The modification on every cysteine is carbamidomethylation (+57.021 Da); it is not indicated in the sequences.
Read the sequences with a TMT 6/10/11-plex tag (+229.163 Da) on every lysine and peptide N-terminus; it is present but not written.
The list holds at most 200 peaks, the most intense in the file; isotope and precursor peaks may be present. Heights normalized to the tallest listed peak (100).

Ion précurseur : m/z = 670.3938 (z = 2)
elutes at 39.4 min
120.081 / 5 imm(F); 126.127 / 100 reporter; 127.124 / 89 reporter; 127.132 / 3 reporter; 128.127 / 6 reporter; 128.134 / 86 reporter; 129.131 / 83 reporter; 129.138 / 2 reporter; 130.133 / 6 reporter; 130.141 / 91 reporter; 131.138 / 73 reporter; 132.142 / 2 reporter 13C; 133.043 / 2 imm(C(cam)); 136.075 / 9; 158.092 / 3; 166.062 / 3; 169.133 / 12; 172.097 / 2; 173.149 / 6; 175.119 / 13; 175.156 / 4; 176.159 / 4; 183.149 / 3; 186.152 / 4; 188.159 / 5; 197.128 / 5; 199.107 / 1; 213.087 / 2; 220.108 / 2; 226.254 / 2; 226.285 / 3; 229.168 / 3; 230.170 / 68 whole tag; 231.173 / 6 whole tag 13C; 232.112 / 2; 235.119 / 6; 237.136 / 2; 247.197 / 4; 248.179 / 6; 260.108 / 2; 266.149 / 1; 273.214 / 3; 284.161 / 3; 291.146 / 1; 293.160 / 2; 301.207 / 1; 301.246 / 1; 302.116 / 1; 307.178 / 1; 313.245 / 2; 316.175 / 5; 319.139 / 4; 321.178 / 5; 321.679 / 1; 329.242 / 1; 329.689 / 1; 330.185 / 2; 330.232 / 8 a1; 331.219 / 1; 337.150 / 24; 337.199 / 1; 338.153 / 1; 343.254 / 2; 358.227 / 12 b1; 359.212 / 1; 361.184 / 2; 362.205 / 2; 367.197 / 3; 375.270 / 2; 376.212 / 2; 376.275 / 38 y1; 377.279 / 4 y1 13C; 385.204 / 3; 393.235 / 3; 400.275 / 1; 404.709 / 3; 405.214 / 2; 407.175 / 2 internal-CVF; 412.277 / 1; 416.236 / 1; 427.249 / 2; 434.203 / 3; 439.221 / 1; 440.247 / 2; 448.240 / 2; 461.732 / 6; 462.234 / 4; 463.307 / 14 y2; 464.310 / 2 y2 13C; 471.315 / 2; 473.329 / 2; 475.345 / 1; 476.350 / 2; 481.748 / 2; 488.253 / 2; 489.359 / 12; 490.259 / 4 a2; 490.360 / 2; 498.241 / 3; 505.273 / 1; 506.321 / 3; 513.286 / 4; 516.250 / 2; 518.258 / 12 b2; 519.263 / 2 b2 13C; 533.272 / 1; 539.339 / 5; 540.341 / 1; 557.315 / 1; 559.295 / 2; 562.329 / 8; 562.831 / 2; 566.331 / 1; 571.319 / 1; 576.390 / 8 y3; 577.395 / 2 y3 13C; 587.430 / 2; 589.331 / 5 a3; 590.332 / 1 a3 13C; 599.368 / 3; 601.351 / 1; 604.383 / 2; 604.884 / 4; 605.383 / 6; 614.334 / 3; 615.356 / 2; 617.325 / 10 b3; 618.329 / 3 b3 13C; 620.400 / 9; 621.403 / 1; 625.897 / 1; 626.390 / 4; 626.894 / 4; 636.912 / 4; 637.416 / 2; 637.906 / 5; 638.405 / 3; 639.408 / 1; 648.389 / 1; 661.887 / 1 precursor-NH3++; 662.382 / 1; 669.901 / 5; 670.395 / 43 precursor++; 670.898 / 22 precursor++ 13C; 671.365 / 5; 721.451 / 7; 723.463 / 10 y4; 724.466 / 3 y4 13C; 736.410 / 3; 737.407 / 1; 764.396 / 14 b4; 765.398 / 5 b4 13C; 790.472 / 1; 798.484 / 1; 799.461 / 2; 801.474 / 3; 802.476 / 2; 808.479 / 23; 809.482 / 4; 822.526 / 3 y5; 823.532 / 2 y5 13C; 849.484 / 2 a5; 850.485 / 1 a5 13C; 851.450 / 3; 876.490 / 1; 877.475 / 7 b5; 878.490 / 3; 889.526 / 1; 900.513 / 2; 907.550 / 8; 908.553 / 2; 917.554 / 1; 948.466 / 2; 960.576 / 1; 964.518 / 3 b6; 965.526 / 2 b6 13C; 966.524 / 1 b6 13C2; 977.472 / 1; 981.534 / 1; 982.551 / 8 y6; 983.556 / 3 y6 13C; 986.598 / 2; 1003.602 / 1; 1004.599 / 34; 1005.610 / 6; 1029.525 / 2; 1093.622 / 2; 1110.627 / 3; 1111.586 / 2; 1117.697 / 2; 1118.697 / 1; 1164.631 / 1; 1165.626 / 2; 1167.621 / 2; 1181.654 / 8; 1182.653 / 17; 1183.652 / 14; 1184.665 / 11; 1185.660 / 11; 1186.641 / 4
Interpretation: QCVFISK
Confidence: 0.99
Runners-up: nothing close
PTMs: only the fixed ones
Elemental formula: C55[13C]8H104N12[15N]2O15S
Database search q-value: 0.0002
Protein: ATPase PAAT (PAAT, Q9H8K7)
Residues: 155-161
Stretches of unproven order: none

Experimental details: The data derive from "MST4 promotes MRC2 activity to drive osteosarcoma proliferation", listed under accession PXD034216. Sampled organism(s): Homo sapiens. Sample conditions: strain: SaOS-2; material: osteosarcoma cells; tmt mix: MST4 overexpression and empty vector control, three replicates each. Proteolysis: trypsin. Acquisition details: instrument Orbitrap Fusion, fragmentation HCD.